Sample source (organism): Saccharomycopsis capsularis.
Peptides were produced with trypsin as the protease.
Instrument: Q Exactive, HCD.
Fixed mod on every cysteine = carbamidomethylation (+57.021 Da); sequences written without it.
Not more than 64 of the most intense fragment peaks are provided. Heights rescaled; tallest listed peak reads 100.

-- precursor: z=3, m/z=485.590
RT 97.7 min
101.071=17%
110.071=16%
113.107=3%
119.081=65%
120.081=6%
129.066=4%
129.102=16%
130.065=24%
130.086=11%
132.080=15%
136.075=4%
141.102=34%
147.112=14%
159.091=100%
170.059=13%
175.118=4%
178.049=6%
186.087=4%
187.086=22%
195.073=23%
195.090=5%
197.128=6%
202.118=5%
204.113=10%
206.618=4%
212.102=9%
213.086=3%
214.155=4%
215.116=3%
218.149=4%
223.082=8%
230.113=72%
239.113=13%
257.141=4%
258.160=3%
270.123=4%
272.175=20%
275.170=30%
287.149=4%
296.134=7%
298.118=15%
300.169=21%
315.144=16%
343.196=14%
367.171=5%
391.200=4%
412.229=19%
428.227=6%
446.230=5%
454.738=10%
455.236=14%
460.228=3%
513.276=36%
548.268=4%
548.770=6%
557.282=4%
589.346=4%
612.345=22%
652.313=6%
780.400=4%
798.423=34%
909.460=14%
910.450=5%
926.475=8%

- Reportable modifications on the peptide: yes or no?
  None.

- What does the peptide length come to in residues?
  The peptide has 12 residues.

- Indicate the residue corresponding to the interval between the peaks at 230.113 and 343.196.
  Difference 113.083, in line with leucine or isoleucine (L/I) (residue mass 113.084).

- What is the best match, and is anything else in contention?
  TQLWQWVTHGAK (confident)

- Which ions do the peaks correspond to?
  147.112 [y1 +K] | 218.149 [y2 +A] | 275.170 [y3 +G] | 412.229 [y4 +H] | 206.618 [y4 2+] | 513.276 [y5 +T] | 257.141 [y5 2+] | 612.345 [y6 +V] | 798.423 [y7 +W] | 926.475 [y8 +Q] | 230.113 [b2 +TQ] | 343.196 [b3 +L] | 129.102 [y1-H2O] | 130.086 [y1-NH3] | 391.200 [y7-NH3 2+] | 909.460 [y8-NH3] | 454.738 [y8-H2O 2+] | 455.236 [y8-NH3 2+] | 548.268 [y9-NH3 2+] | 212.102 [b2-H2O] | 213.086 [b2-NH3] | 202.118 [a2] | 129.066 [GA internal] | 239.113 [TH internal] | 272.175 [LW-CO internal] | 287.149 [WQ-CO internal] | 296.134 [THG internal] | 300.169 [LW internal] | 315.144 [WQ internal] | 367.171 [THGA internal] | 428.227 [QLW internal] | 101.071 [Q immonium] | 110.071 [H immonium] | 159.091 [W immonium] | 548.770 [y9-NH3 2+ 13C]

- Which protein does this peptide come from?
  malate synthase (DASC09_059670, A0AAV5QUM3, Saccharomycopsis crataegensis), residues 471 to 482.

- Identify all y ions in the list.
  y1, y2, y3, y4, y5, y6, y7 and y8.

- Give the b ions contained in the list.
  b2 and b3.

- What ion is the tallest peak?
  That peak, m/z 159.091, is W immonium: the immonium ion of tryptophan.